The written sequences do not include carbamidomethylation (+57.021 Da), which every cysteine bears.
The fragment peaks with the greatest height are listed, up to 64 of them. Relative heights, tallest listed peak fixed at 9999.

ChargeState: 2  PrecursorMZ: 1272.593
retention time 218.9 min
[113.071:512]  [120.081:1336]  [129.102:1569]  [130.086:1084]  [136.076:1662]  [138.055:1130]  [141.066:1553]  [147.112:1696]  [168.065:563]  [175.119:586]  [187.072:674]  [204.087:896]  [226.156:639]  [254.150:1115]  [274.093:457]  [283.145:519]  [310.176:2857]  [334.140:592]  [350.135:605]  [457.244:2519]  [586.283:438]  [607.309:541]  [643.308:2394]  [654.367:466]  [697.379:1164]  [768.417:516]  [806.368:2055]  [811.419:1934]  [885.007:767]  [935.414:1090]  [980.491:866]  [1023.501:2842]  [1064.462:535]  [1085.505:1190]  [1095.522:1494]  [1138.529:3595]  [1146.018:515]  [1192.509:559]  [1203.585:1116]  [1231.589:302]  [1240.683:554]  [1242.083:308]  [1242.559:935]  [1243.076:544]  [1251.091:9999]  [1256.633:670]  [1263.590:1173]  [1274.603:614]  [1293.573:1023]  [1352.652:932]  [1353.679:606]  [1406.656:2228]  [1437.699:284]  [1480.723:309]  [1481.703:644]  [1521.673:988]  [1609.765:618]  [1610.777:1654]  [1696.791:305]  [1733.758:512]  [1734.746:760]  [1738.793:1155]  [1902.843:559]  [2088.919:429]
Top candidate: [+43.0058]-PIWTRNPDDITQEEYGEFYK [99%]
Calculated monoisotopic mass: 2543.1605 Da
Explained intensity: 59%
Cleavages seen: 16 of 19
Taxon: Homo sapiens
Residues whose order the peaks leave open: W3-R5, P7-D8
Fragment annotation:
ion	m/z
y1 +K	147.112
y2 +Y	310.176
y3 +F	457.244
y4 +E	586.283
y5 +G	643.308
y6 +Y	806.368
y7 +E	935.414
y8 +E	1064.462
y9 +Q	1192.509
y10 +T	1293.573
y11 +I	1406.656
y12 +D	1521.673
y14 +PD	1733.758
y18++	1146.018
b1 +[+43.0058]-P	141.066
b2 +I	254.150
b5 +WTR	697.379
b6 +N	811.419
b8 +PD	1023.501
b9 +D	1138.529
b11 +IT	1352.652
b12 +Q	1480.723
b13 +E	1609.765
b14 +E	1738.793
y1-H2O	129.102
y1-NH3	130.086
a1	113.071
a2	226.156
precursor-H2O++	1263.590
internal GE	187.072
internal GEF	334.140
internal EYG	350.135
immonium F	120.081
immonium Y	136.076

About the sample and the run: Species sampled: Homo sapiens. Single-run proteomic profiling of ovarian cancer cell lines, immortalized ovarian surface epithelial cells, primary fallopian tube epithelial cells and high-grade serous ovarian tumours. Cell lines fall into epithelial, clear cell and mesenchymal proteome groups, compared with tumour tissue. Sample conditions: material: cell line; strain: SNU119. The peptides come from proteins digested with trypsin. Frag. method: HCD.